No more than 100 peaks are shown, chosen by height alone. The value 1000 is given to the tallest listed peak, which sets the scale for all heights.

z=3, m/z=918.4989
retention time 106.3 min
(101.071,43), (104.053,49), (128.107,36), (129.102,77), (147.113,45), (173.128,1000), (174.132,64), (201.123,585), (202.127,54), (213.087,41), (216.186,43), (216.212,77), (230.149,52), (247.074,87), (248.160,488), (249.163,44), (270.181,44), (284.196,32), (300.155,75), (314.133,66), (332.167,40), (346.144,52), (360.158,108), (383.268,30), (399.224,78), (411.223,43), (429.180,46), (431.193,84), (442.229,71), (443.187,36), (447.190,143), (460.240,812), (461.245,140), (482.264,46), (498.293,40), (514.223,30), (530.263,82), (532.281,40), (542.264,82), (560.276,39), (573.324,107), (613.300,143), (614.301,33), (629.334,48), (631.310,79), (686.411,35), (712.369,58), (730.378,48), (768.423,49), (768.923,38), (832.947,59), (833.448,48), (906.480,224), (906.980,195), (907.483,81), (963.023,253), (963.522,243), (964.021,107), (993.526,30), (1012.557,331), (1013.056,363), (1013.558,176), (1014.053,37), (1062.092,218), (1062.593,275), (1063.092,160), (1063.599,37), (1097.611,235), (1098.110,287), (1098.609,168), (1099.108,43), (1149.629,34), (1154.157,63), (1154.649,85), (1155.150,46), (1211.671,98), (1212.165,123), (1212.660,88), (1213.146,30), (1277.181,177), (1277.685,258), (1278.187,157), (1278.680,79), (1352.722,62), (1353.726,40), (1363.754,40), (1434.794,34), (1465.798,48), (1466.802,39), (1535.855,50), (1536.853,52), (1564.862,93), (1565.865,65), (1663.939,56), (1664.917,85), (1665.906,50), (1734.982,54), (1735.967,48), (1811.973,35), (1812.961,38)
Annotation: y1 at 147.113 | y2 at 248.160 | y4 at 460.240 | y5 at 573.324 | y6 at 686.411 | y9 at 993.526 | y10 at 1149.629 | y12 at 1363.754 | y13 at 1434.794 | y14 at 1535.855 | y14²⁺ at 768.423 | y15²⁺ at 832.947 | y16 at 1811.973 | y17²⁺ at 963.023 | y18²⁺ at 1012.557 | y19²⁺ at 1062.092 | y20²⁺ at 1097.611 | y21²⁺ at 1154.157 | y22²⁺ at 1211.671 | y23²⁺ at 1277.181 | b2 at 201.123 | b3 at 332.167 | b4 at 447.190 | b5 at 560.276 | b6 at 631.310 | b7 at 730.378 | y1-H2O at 129.102 | y2-H2O at 230.149 | y4-H2O at 442.229 | b4-H2O at 429.180 | b5-H2O at 542.264 | b6-H2O at 613.300 | b7-H2O at 712.369 | a2 at 173.128 | a5 at 532.281 | int. PD at 213.087 | int. MD at 247.074 | int. AVV at 270.181 | int. LAV at 284.196 | int. DLA at 300.155 | int. PDT at 314.133 | int. VMD at 346.144 | int. MDL at 360.158 | int. LAVV at 383.268 | int. DLAV at 399.224 | int. MDLA at 431.193 | immonium M at 104.053 | a2 isotope at 174.132 | b2 isotope at 202.127 | y2 isotope at 249.163 | y4 isotope at 461.245 | b6-H2O isotope at 614.301 | y14²⁺ isotope at 768.923 | y15²⁺ isotope at 833.448 | y17²⁺ isotope at 963.522 | y17²⁺ 2nd isotope at 964.021 | y18²⁺ isotope at 1013.056 | y18²⁺ 2nd isotope at 1013.558 | y18²⁺ 3rd isotope at 1014.053 | y19²⁺ isotope at 1062.593 | y19²⁺ 2nd isotope at 1063.092 | y19²⁺ 3rd isotope at 1063.599 | y20²⁺ isotope at 1098.110 | y20²⁺ 2nd isotope at 1098.609 | y20²⁺ 3rd isotope at 1099.108 | y21²⁺ isotope at 1154.649 | y21²⁺ 2nd isotope at 1155.150 | y22²⁺ isotope at 1212.165 | y22²⁺ 2nd isotope at 1212.660 | y23²⁺ isotope at 1277.685 | y23²⁺ 2nd isotope at 1278.187 | y23²⁺ 3rd isotope at 1278.680 | y14 isotope at 1536.853
Candidates, best first:
1. TVMDLAVVLFETATLRSGYLLPDTK	very strong
Modified residues: none
Formula: C125H205N29O38S
Precursor mass error: +1.0 ppm
Intensity explained: 85%
Cleavages seen: 19 of 24
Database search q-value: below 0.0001
Protein: Endoplasmin (Hsp90b1, P08113)
Protein positions: 709-733
Observed mass: 2752.475 Da
Residues whose order the peaks leave open: T1-V2, T14-L15, S17-Y19, P22-D23

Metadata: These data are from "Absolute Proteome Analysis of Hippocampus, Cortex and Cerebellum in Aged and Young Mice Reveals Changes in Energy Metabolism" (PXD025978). Species: Mus musculus. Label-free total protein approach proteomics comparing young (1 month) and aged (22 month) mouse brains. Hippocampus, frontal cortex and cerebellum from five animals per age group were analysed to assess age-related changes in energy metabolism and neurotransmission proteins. Recorded for this sample: strain: C57BL/10J; extract: SDS lysate, MED FASP LysC and trypsin digest. Digestion was done with trypsin. The instrument was Q Exactive HF, and the fragmentation method was HCD.